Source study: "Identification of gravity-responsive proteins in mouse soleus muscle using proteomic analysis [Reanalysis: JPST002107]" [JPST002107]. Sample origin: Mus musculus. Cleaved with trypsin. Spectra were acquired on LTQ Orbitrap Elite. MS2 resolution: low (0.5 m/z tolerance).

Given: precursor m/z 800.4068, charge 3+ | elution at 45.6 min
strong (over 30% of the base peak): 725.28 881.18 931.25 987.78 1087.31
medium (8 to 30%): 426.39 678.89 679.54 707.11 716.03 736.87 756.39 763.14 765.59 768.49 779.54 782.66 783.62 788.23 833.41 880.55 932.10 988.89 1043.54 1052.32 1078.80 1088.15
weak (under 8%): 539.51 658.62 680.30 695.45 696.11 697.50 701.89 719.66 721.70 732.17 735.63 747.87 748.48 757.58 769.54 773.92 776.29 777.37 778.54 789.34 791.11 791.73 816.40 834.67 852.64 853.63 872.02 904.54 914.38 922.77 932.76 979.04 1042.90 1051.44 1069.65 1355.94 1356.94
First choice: ILAQITGTEHLTESENDNTK[Carbamidomethyl]K, doubtful, 15%; else ILAQITGTEHLTESEND[Carbamidomethyl]NTKK, doubtful, 10%; else ILAQITGTEH[Carbamidomethyl]LTESENDNTKK, doubtful, 5%; else anything else, leaning, 70%
Peak annotations for the leading candidate: {"y16(2+)": 931.25, "y19(2+)": 1087.31, "y17(2+)": 987.78, "y19(3+)": 725.28, "y15(2+)": 880.55, "y20(3+)": 763.14, "b7-H2O": 679.54, "y12(2+)": 736.87, "b4": 426.39, "y18(2+)": 1051.44, "y6": 776.29, "b5": 539.51, "b14(2+)": 747.87, "b7": 697.50}